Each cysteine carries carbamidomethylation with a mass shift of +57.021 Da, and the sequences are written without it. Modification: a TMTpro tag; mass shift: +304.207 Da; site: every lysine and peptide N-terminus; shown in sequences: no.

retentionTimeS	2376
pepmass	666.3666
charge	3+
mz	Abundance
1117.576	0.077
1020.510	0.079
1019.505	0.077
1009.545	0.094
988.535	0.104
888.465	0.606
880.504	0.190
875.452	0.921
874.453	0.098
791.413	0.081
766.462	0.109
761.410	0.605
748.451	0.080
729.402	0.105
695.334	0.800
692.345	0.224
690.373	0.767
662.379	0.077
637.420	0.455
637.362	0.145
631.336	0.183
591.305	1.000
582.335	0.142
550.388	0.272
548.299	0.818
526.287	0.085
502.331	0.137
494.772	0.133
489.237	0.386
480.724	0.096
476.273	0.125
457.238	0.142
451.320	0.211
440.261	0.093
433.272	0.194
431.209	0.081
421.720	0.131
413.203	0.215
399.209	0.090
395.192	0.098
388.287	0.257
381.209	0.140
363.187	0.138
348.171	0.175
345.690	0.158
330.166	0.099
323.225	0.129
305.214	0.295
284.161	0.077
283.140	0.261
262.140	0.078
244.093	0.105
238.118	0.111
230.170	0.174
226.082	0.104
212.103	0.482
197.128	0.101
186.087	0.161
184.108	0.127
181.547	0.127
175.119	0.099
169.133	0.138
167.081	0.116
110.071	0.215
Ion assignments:
m/z 305.21: intact tag
m/z 476.27: b2
m/z 550.39: y2
m/z 591.31: b3
m/z 637.42: y3
m/z 662.38: a4
m/z 690.37: b4
m/z 748.45: y4-18
m/z 761.41: b5
m/z 766.46: y4
m/z 875.45: b6
m/z 880.50: y5
m/z 988.54: b7
m/z 1009.55: y6
m/z 1117.58: b8
Leading candidate: NGDVANLENESKV - high, 99%
PTMs: only the fixed ones; Formula: C72[13C]14H143N19[15N]4O30; Matched intensity: 36%; Protein: G protein-activated inward rectifier potassium channel 2 (Kcnj6, P48542); Position in protein: 413-425; Species: Mus musculus; Precursor neutral mass: 1996.078 Da; Residues whose order the peaks leave open: N1-G2, K12-V13

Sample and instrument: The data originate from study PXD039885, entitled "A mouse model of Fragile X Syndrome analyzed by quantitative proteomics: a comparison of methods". Sampled organism(s): Mus musculus. The study compares seven quantitative proteomics strategies (label-free DDA, BoxCar, DIA, and several TMTpro methods including MS2, SPS-MS3, real-time search and complementary ion quantification) on cerebellum from wild type and Fmr1 knockout mice, a model of Fragile X Syndrome. Four biological replicates per genotype, each pooled from three mice, were prepared. In TMT runs all samples of both genotypes are multiplexed in one run. Sample details: material: cerebellum; tmt mix: wild type and Fmr1 knockout. For digestion, trypsin was used. The peptide ions were fragmented by HCD; the mass spectrometer was Orbitrap Eclipse.